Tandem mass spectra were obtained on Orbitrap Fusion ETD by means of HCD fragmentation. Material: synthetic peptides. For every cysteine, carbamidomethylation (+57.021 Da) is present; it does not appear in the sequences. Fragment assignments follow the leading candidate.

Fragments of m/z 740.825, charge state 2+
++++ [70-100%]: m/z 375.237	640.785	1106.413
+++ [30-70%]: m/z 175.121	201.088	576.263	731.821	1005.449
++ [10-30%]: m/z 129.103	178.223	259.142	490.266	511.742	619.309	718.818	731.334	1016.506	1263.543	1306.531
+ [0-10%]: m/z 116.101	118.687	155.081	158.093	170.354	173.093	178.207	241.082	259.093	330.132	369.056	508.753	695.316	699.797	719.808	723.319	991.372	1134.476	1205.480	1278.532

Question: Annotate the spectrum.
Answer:
* 175.121 = y1
* 375.237 = y3
* 490.266 = y4
* 619.309 = y5
* 511.742 = y8++
* 576.263 = y9++
* 640.785 = y10++
* 201.088 = b2
* 330.132 = b3
* 1106.413 = b9
* 1205.480 = b10
* 1306.531 = b11
* 158.093 = y1-NH3
* 259.142 = y2-NH3
* 1005.449 = y8-NH3
* 1263.543 = y10-NH3
* 173.093 = a2
* 1278.532 = a11
* 731.821 = parent-H2O++
* 241.082 = int(EE-H2O)
* 259.093 = int(EE)

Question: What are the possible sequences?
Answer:
- AEEESCREDVTR | 0.99

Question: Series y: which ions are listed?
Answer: y1, y3, y4, y5, y8, y9 and y10.

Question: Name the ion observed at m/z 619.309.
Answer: The identity of the m/z 619.309 peak is y5: the last 5 residues (EDVTR), charge 1+.

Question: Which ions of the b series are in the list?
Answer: b2, b3, b9, b10 and b11.